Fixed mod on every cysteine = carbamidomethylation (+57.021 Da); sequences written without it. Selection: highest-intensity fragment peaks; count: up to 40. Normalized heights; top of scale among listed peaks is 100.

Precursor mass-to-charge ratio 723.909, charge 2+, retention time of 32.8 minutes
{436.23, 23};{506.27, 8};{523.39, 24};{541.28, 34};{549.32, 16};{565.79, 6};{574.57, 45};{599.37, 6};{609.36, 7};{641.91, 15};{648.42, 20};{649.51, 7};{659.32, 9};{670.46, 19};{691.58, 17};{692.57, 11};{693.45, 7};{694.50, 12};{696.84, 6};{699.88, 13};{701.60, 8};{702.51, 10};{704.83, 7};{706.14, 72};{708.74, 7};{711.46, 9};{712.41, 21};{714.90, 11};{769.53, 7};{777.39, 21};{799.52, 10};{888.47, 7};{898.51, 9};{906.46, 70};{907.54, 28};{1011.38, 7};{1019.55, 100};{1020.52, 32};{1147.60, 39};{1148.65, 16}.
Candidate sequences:
- [+42.0106]-SGIKIEEVISTTK, near certain
Chemical formula: C63H111N15O23
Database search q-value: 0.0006
From protein: RuvB-like helicase (Tb04.2L9.390, Q581V4)
Protein positions: 2-14
Species: Trypanosoma brucei
Precursor neutral mass: 1445.803 Da
Order not fixed by the main ion series: G2-I3, S10-K13
Marked peaks:
1019.55  y9
906.46  y8
574.57  y10²⁺
1147.60  y10
541.28  b5
1020.52  y9 13C
907.54  y8 13C
523.39  b5-H2O
436.23  y4
777.39  y7
648.42  y6
670.46  b6
549.32  y5
1148.65  y10 13C
714.90  prec-H2O²⁺
799.52  b7
898.51  b8
659.32  y12²⁺
506.27  b9²⁺
649.51  y6 13C
888.47  y8-H2O

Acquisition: Species of origin: Trypanosoma brucei. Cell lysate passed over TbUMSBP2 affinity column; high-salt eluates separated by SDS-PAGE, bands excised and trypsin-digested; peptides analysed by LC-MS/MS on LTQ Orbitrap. Sample details: material: cell lysate; treatment: affinity pull-down with TbUMSBP2 bait; extract: high-salt eluate, SDS-PAGE gel band, tryptic digest. The protein sample was treated with trypsin for digestion. Instrument used: LTQ Orbitrap. Fragmentation used: CID. Fragments were measured at unit resolution, so match them within 0.5 m/z.